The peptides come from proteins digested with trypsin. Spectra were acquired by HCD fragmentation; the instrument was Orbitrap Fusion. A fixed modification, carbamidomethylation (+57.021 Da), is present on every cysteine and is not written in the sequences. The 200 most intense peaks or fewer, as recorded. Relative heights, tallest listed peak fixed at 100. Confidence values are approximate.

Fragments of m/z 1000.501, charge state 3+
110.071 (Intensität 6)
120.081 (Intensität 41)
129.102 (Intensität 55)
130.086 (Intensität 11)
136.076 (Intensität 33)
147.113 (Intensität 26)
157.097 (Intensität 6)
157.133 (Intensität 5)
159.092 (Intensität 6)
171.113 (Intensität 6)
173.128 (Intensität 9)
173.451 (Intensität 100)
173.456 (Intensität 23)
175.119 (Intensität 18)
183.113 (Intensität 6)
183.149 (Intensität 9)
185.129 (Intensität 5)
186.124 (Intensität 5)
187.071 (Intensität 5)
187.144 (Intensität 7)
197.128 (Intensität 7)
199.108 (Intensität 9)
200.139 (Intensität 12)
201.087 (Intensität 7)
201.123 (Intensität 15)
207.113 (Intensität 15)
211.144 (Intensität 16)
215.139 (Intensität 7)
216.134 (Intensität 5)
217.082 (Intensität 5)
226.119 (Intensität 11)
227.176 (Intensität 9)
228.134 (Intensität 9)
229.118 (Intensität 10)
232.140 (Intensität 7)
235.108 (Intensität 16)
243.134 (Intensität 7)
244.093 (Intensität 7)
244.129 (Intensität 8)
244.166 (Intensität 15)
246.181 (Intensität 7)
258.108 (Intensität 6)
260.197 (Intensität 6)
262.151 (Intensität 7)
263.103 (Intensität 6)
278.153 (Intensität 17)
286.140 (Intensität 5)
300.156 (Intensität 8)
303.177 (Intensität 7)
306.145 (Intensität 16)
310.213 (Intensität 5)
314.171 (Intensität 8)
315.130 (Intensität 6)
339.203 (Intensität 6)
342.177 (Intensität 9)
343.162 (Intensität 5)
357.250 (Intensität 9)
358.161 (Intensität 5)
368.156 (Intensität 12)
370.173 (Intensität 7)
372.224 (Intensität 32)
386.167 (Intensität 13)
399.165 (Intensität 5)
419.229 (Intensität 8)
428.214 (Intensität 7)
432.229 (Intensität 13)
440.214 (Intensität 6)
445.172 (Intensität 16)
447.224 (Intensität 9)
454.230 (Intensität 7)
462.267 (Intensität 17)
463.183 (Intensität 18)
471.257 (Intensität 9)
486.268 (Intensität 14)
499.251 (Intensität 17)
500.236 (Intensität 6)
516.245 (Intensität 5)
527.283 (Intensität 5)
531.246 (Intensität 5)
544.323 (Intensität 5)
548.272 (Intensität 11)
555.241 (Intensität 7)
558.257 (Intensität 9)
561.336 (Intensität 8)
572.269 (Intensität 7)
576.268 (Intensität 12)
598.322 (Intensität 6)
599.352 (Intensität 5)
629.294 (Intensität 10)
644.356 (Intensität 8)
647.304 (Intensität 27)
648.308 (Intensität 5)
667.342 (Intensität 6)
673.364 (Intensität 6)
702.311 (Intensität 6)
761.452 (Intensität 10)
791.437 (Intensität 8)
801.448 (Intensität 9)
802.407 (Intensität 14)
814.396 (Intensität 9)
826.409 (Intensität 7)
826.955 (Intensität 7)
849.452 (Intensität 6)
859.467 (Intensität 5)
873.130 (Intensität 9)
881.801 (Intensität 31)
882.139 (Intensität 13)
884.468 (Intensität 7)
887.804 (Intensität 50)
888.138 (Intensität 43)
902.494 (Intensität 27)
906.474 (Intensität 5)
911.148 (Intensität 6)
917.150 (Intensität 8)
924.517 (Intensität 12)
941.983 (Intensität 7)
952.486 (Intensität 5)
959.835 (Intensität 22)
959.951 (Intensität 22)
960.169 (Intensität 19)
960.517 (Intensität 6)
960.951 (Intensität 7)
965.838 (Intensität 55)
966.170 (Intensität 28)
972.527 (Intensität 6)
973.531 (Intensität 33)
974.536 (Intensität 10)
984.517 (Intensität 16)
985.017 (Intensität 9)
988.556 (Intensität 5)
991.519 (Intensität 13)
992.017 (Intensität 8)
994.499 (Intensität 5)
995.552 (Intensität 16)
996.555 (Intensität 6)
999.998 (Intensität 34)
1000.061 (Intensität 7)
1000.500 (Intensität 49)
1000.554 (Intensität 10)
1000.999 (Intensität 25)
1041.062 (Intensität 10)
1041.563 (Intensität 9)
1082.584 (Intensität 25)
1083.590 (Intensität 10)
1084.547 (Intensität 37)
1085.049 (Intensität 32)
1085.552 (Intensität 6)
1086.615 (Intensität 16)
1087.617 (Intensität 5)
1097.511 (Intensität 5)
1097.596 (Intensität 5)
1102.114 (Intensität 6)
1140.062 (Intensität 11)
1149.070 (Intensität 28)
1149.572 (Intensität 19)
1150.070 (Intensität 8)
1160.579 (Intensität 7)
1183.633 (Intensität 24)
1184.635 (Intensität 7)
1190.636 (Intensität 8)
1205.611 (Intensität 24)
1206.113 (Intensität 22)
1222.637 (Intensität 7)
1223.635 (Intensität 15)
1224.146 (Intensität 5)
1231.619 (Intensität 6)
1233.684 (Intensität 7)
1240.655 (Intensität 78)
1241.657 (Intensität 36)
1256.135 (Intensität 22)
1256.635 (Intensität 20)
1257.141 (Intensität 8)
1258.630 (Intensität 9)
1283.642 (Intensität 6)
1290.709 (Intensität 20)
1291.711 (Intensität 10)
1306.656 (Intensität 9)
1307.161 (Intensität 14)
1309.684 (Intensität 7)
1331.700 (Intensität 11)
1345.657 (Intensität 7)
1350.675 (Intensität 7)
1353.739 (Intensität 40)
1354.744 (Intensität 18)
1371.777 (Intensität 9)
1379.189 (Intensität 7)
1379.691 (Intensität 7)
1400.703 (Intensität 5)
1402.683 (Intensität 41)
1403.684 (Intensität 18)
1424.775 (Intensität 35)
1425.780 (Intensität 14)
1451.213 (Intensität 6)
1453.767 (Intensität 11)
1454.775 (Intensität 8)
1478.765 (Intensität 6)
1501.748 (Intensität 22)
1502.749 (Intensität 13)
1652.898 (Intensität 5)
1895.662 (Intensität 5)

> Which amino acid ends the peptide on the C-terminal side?
Lysine, K.

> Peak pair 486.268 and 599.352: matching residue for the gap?
Subtraction gives 113.084, which matches the residue mass of leucine or isoleucine (L/I) (113.084).

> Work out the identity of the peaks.
* 120.081 = imm(F)
* 129.102 = a(2)
* 130.086 = y(1)-17
* 136.076 = imm(Y)
* 147.113 = y(1)
* 157.097 = b(2)
* 216.134 = a(3)
* 226.119 = b(3)-18
* 244.129 = b(3)
* 286.140 = GEV internal
* 300.156 = LEG internal
* 370.173 = b(5)-18
* 372.224 = y(3)
* 486.268 = y(4)
* 572.269 = b(7)-18
* 599.352 = y(5)
* 791.437 = y(14)^2
* 801.448 = y(7)
* 814.396 = b(9)-18
* 826.955 = y(15)^2
* 884.468 = y(16)^2
* 902.494 = y(8)
* 941.983 = y(17)^2
* 973.531 = y(9)
* 974.536 = y(9) M+1
* 991.519 = y(18)^2
* 992.017 = y(18)^2 M+1
* 994.499 = precursor-18^3
* 1000.500 = precursor^3
* 1084.547 = y(20)^2
* 1085.049 = y(20)^2 M+1
* 1085.552 = y(20)^2 M+2
* 1086.615 = y(10)
* 1087.617 = y(10) M+1
* 1140.062 = y(21)-18^2
* 1149.070 = y(21)^2
* 1149.572 = y(21)^2 M+1
* 1150.070 = y(21)^2 M+2
* 1205.611 = y(22)^2
* 1206.113 = y(22)^2 M+1
* 1233.684 = y(11)
* 1256.135 = y(23)^2
* 1256.635 = y(23)^2 M+1
* 1257.141 = y(23)^2 M+2
* 1290.709 = y(12)
* 1291.711 = y(12) M+1
* 1306.656 = y(24)^2
* 1307.161 = y(24)^2 M+1
* 1453.767 = y(13)
* 1454.775 = y(13) M+1
* 1652.898 = y(15)

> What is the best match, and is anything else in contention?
{"VGSGSTTLEGEVDDAKYGFIATTTLNPQK": "almost certain, 99%"}

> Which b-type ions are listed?
b2 and b3.

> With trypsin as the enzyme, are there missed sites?
The count is 1, after K16.

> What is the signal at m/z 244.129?
Ion b(3) is the peak at m/z 244.129: the first 3 residues (VGS), charge 1+.